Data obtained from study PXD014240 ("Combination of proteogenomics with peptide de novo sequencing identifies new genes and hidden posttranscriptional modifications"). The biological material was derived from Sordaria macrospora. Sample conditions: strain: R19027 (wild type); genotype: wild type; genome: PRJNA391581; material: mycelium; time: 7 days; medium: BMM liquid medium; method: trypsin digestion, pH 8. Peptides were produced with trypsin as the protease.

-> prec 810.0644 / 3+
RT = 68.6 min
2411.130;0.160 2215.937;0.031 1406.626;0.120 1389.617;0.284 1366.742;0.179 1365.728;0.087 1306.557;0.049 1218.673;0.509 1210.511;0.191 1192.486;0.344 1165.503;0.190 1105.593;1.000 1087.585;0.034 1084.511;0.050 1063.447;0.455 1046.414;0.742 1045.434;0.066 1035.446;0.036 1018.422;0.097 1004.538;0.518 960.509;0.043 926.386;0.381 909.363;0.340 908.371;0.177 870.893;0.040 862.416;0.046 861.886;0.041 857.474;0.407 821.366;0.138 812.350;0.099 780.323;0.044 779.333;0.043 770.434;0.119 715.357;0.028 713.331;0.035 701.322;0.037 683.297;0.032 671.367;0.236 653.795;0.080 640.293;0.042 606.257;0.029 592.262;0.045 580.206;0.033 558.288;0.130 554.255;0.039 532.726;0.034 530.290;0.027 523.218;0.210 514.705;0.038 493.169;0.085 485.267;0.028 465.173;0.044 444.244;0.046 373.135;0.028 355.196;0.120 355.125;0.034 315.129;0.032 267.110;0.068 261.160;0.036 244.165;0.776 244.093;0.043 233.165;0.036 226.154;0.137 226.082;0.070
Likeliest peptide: QDEHSSLEHFITFSVINAEPK, probability 0.99
Modified residues: none; Formula: C108H162N28O36; Precursor error: +0.3 ppm; Order not fixed by the main ion series: Q1-D2, H4-E8, A18-E19, P20-K21
Peak labels:
m/z 244.165: y2
m/z 444.244: y4
m/z 558.288: y5
m/z 671.367: y6
m/z 770.434: y7
m/z 857.474: y8
m/z 1004.538: y9
m/z 1105.593: y10
m/z 1218.673: y11
m/z 1365.728: y12
m/z 244.093: b2
m/z 373.135: b3
m/z 926.386: b8
m/z 1063.447: b9
m/z 1210.511: b10
m/z 226.154: y2-H2O
m/z 355.196: y3-H2O
m/z 1087.585: y10-H2O
m/z 226.082: b2-H2O
m/z 355.125: b3-H2O
m/z 493.169: b4-NH3
m/z 580.206: b5-NH3
m/z 779.333: b7-H2O
m/z 780.323: b7-NH3
m/z 908.371: b8-H2O
m/z 909.363: b8-NH3
m/z 1045.434: b9-H2O
m/z 1046.414: b9-NH3
m/z 523.218: b9-H2O²⁺
m/z 1192.486: b10-H2O
m/z 1306.557: b11-NH3
m/z 653.795: b11-NH3²⁺
m/z 1406.626: b12-H2O
m/z 821.366: b14-NH3²⁺
m/z 870.893: b15-NH3²⁺
m/z 1084.511: b19-NH3²⁺
m/z 1035.446: a9
m/z 233.165: FI-CO internal
m/z 261.160: FI internal
m/z 267.110: EH internal
m/z 315.129: NAE internal